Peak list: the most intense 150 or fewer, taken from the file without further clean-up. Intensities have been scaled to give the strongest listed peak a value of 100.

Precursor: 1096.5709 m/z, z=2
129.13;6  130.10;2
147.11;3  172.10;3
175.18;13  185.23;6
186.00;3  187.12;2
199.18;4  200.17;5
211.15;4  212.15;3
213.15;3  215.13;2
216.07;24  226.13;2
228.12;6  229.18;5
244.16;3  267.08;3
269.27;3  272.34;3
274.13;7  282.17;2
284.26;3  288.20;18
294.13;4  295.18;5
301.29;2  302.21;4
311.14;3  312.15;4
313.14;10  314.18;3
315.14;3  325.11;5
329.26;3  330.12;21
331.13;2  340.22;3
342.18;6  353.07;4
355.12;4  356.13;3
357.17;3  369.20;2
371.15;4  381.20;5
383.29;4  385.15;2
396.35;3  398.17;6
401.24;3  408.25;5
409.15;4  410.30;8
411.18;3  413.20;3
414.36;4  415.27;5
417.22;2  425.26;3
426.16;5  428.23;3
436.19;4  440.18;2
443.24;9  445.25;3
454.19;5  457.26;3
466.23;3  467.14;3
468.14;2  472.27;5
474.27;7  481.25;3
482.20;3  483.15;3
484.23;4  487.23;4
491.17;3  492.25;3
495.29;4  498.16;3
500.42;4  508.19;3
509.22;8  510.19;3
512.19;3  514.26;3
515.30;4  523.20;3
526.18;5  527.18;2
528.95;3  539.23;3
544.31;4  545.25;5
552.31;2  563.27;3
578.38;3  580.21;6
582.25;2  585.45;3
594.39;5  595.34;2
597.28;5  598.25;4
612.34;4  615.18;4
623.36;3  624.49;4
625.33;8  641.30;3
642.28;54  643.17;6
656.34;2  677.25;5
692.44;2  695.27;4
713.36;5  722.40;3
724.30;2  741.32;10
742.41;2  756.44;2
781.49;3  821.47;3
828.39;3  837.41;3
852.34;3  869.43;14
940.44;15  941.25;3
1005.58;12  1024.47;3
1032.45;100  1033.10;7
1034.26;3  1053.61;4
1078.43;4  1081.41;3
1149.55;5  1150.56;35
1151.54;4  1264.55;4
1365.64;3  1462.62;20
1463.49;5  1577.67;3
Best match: TNNLTADPTNPLAQVPAGEIR
Conf.: 99%
Not ruled out: -
Elemental formula: C93H154N28O33
Share of listed intensity explained: 39%
Order taken from the database: T1-N2, T9-N10
Ion assignments: y1 at 175.18 | y2 at 288.20 | y3 at 417.22 | y4 at 474.27 | y5 at 545.25 | y6 at 642.28 | y7 at 741.32 | y8 at 869.43 | y9 at 940.44 | y10 at 1053.61 | y11 at 1150.56 | y13 at 1365.64 | y14 at 1462.62 | b2 at 216.07 | b3 at 330.12 | b4 at 443.24 | b5 at 544.31 | b6 at 615.18 | y6-17 at 625.33 | b3-18 at 312.15 | b3-17 at 313.14 | b4-18 at 425.26 | b4-17 at 426.16 | b5-18 at 526.18 | b6-18 at 597.28 | b7-17 at 713.36 | b10-18 at 1024.47 | a4 at 415.27 | y6+i at 643.17 | y7+i at 742.41 | y9+i at 941.25 | y11+i at 1151.54 | y14+i at 1463.49

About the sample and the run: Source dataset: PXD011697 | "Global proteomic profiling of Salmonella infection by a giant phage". Sampled organism(s): Salmonella phage SPN3US. Recorded for this sample: material: cells; medium: M9CA medium with glucose. Enzyme: trypsin. Note that the instrument was Orbitrap Fusion Lumos. The fragment scans are low resolution (about ±0.5 m/z).